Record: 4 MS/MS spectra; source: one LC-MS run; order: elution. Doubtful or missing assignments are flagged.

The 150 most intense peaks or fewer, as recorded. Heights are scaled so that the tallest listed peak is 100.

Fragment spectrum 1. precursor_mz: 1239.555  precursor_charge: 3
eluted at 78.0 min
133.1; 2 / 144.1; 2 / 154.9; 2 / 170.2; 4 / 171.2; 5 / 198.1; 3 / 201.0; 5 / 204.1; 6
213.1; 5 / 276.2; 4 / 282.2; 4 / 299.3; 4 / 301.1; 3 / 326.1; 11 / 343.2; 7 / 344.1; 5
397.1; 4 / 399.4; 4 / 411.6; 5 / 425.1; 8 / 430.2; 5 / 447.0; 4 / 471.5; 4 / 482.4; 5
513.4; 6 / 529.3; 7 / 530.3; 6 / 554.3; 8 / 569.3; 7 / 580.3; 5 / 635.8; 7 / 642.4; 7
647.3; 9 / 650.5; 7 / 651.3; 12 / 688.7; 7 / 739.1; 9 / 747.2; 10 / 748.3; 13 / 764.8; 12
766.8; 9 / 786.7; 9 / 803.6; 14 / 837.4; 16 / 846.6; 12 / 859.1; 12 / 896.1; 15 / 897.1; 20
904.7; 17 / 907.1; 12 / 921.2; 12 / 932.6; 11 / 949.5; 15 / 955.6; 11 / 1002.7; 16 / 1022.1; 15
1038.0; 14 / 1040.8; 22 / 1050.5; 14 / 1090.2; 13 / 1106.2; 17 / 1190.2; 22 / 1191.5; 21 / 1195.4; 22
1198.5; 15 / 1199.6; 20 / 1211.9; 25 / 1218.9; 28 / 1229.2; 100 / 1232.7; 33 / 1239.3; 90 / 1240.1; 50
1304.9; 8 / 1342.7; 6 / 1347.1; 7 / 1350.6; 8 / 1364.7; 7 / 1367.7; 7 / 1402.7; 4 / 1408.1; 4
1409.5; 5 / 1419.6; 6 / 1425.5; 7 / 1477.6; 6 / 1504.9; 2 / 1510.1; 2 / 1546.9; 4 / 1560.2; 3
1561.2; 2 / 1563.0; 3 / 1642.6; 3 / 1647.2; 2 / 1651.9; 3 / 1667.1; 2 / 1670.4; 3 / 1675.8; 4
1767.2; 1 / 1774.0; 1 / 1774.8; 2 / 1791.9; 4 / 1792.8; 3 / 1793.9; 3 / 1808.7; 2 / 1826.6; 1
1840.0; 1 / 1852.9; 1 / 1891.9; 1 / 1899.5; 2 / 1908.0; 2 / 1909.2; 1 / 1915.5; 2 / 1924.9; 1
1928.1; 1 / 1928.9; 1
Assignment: no reliable match

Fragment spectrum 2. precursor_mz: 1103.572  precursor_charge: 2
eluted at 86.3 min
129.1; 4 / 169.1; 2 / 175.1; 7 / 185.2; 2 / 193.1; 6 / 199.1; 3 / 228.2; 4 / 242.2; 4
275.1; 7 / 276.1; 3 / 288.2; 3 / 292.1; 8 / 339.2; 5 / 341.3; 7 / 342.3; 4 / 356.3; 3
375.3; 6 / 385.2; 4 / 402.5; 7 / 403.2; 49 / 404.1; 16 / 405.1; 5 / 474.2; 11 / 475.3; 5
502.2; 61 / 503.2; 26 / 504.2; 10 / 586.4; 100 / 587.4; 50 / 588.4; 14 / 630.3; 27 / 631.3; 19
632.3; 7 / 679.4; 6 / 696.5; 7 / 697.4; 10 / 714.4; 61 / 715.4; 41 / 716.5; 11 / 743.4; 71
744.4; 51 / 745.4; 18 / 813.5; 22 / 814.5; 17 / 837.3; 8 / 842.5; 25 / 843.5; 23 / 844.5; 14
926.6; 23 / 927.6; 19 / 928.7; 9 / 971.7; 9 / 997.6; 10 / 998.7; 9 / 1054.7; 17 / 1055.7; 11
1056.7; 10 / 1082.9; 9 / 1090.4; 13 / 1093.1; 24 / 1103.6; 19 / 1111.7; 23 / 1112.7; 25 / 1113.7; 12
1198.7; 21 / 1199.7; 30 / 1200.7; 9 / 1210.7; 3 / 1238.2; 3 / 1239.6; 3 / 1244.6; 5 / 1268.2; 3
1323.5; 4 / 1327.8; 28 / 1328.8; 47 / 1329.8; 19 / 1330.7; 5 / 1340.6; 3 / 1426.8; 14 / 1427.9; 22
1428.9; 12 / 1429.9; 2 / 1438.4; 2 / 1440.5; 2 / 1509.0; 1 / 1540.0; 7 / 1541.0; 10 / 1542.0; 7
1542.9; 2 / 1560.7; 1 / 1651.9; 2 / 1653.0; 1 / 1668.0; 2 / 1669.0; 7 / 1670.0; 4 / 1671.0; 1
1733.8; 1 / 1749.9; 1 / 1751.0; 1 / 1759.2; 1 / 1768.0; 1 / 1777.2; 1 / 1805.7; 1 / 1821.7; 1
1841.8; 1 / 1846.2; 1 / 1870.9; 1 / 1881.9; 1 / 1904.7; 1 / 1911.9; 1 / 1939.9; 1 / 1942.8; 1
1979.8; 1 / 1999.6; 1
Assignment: unknown

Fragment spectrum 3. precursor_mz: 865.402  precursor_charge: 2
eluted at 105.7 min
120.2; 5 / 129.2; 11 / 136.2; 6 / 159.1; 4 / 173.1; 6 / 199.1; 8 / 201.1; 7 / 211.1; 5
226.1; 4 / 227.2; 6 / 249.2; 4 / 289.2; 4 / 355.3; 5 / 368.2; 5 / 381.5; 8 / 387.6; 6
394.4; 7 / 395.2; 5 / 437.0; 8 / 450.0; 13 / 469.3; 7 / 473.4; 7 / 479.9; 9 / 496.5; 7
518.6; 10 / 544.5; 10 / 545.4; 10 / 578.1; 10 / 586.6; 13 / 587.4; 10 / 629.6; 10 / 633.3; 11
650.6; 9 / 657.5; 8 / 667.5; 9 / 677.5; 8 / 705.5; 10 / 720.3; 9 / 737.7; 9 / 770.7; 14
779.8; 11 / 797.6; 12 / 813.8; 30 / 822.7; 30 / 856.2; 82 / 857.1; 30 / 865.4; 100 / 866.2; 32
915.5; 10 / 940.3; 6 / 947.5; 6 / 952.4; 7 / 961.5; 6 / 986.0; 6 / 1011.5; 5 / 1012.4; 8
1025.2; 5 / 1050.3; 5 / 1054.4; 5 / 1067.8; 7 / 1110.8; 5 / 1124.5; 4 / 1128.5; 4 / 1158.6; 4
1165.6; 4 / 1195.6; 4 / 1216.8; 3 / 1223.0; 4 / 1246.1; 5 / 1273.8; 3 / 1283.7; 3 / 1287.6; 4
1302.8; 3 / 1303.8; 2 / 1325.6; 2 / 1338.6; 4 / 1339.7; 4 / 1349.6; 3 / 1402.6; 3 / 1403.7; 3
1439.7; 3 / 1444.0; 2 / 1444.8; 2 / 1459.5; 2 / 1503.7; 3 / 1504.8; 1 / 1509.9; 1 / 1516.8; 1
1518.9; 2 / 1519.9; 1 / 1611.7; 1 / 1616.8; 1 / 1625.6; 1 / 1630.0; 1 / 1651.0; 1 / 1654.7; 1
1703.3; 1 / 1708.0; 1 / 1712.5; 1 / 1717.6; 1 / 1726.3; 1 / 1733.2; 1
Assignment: unidentified

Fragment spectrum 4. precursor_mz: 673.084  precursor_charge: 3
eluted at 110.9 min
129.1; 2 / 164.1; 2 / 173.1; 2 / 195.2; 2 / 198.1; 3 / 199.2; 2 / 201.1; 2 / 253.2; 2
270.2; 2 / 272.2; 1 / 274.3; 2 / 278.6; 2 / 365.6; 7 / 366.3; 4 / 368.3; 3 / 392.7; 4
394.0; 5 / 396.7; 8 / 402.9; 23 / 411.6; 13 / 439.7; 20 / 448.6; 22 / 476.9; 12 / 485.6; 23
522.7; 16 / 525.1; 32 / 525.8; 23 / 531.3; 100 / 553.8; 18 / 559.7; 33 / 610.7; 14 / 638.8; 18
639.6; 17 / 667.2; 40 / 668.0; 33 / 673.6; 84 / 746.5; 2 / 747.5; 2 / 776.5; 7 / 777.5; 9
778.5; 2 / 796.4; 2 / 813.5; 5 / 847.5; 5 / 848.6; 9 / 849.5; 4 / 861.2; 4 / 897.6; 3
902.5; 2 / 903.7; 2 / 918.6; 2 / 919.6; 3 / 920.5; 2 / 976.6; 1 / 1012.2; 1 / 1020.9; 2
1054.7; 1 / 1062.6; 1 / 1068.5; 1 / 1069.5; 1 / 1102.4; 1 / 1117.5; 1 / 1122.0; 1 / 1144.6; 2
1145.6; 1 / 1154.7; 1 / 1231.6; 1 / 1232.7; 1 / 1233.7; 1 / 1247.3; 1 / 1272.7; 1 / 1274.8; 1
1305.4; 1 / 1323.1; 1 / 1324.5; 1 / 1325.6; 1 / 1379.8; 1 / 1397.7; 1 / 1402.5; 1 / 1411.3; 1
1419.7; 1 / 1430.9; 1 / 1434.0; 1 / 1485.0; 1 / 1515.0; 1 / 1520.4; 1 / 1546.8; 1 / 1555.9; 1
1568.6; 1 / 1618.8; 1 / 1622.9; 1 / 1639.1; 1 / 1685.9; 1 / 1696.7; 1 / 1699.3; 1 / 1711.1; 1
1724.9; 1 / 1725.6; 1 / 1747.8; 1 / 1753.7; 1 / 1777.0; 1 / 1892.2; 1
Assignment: unidentified

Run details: This one is from Homo sapiens. Recorded for this sample: strain: HEK293T; material: cells; extract: GFP-Trap immunoprecipitate, on-bead tryptic digest. Protease for the digest: trypsin. How were the spectra acquired? On Orbitrap Fusion, using HCD. MS2 resolution: low (0.5 m/z tolerance).